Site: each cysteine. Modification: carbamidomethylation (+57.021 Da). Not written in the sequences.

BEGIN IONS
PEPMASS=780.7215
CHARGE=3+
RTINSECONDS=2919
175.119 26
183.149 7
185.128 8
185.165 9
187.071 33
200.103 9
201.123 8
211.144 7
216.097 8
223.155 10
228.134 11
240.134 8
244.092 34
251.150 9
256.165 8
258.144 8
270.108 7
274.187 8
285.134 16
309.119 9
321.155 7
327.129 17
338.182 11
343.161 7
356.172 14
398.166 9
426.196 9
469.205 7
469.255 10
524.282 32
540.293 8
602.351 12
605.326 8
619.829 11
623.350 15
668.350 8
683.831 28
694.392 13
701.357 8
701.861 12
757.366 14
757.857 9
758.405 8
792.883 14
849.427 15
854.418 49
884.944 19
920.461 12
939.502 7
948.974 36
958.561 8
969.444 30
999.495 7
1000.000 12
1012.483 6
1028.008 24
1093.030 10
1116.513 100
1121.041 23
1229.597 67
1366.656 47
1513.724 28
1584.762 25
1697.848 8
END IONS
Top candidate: VGEGTGAALAFHIFDCAVSVYR
Confidence in the match: firm
Elemental formula: C105H158N28O31S
Calculated monoisotopic mass: 2339.1369 Da
Precursor error: +2.5 ppm
Matched intensity: 79%
Cleavages seen: 19 of 21
Species: Acetivibrio thermocellus
Neutral mass: 2339.143 Da
Order not shown by the fragments: G2-E3, S19-V20
Peaks accounted for: 175.119 (y1); 185.128 (AL internal); 187.071 (GE internal); 200.103 (GAA internal); 216.097 (GTG internal); 223.155 (HI-CO internal); 244.092 (GEG internal); 251.150 (HI internal); 256.165 (AAL internal); 258.144 (a3); 285.134 (FH internal); 321.155 (y2-NH3); 338.182 (y2); 343.161 (b4); 356.172 (AFH internal); 426.196 (b5-H2O); 469.255 (LAFH internal); 524.282 (y4); 623.350 (y5); 683.831 (y11 2+); 694.392 (y6); 757.366 (y12 2+); 792.883 (y13 2+); 849.427 (y14 2+); 854.418 (y7); 884.944 (y15 2+); 920.461 (y16 2+); 948.974 (y17 2+); 969.444 (y8); 999.495 (y18 2+); 1000.000 (y18 2+ 13C); 1028.008 (y19 2+); 1116.513 (y9); 1121.041 (y21 2+); 1229.597 (y10); 1366.656 (y11); 1513.724 (y12); 1584.762 (y13); 1697.848 (y14)

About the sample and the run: Conditions of this sample: organism: SEM1b microbial consortium (Ruminiclostridium thermocellum, Coprothermobacter proteolyticus, Methanothermobacter thermautotrophicus and others); material: cells from culture; medium: spruce cellulose medium; time: 18 h. Protein digestion was performed with trypsin. The instrument in this experiment was Q Exactive; ions were fragmented by HCD.